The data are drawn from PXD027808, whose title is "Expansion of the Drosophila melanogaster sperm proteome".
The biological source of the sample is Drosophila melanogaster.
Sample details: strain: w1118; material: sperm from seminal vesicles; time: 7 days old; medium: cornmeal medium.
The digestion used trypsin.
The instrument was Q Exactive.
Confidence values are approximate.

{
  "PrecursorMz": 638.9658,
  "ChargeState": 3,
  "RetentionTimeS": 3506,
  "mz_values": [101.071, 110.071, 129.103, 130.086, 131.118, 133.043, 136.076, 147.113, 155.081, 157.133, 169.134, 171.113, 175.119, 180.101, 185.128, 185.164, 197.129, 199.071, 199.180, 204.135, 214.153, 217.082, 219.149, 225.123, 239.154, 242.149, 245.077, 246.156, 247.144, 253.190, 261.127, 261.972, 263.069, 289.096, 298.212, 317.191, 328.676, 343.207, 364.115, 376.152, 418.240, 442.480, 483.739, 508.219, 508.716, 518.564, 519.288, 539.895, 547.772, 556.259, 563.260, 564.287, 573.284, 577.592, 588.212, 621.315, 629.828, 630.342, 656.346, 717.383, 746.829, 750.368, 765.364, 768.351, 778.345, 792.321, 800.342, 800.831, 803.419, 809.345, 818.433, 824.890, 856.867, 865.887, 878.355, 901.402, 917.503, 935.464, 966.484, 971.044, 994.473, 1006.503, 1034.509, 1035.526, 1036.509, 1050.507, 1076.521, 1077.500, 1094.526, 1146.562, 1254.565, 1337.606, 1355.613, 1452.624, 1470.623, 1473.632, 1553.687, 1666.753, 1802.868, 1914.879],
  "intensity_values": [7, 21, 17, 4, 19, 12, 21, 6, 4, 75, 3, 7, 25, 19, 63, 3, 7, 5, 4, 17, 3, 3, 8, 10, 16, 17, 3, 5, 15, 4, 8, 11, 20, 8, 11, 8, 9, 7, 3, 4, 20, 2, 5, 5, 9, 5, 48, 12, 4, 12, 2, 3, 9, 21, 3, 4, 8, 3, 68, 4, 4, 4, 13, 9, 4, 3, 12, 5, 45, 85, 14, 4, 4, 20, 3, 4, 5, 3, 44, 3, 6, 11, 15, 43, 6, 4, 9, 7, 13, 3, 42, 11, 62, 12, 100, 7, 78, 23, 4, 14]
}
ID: LAIM[+15.9949]DTC[+57.0215]QYFHTTAAR
Confidence: 99%
Calculated mass: 1913.8764 Da
Precursor mass error: -0.4 ppm
Intensity explained: 64%
Bond coverage: 14 of 15
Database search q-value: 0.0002
Source protein: Dynein heavy chain at 62B (Dhc62B, Q7KVA7)
Protein's organism: Drosophila melanogaster
Measured neutral mass: 1913.876 Da
Marked peaks: y1 175.119; y2 246.156; y3 317.191; y4 418.240; y5 519.288; y6 656.346; y6^2 328.676; y7 803.419; y8 966.484; y8^2 483.739; y9 1094.526; y9^2 547.772; y10 1254.565; y11 1355.613; y13^2 809.345; y13^3 539.895; y14^2 865.887; y14^3 577.592; y15^2 901.402; b2 185.128; b3 298.212; y9-H2O 1076.521; y9-NH3 1077.500; y11-H2O 1337.606; y12-H2O 1452.624; y13-CH4SO 1553.687; y13-H2O^2 800.342; y13-NH3^2 800.831; y14-CH4SO 1666.753; a2 157.133; parent 1914.879; internal-DT-H2O 199.071; internal-DT 217.082; internal-IM[+15.9949] 261.127; internal-M[+15.9949]D 263.069; internal-C[+57.0215]Q 289.096; internal-M[+15.9949]DT 364.115; internal-IM[+15.9949]D 376.152; Imm-Q 101.071; Imm-H 110.071; Imm-C(cam) 133.043; Imm-Y 136.076